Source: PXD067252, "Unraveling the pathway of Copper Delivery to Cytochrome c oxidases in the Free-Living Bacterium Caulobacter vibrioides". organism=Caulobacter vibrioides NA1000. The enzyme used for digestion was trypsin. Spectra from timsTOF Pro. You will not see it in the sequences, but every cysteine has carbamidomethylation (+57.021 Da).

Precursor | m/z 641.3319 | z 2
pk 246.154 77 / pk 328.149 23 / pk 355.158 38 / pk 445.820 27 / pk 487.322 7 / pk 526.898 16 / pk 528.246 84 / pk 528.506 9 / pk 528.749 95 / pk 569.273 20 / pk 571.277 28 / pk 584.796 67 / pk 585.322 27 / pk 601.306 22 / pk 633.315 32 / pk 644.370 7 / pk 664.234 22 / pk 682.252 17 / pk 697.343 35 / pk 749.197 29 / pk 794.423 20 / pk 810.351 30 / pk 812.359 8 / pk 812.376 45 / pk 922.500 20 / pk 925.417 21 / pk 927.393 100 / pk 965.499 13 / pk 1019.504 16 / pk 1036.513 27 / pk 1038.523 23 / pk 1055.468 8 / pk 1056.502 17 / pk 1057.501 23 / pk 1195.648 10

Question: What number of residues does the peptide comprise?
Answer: 11 residues long.

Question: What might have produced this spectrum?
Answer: LLKDDQHADAR, very strong, 99%

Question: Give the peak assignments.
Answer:
ion	m/z
y(2)	246.15
y(5)	569.27
y(6)	697.34
y(7)	812.36
y(8)	927.39
y(9)	1055.47
y(9)++	528.25
y(10)++	584.80
b(5)	585.32
b(9)	1036.51
y(9)++ isotope	528.75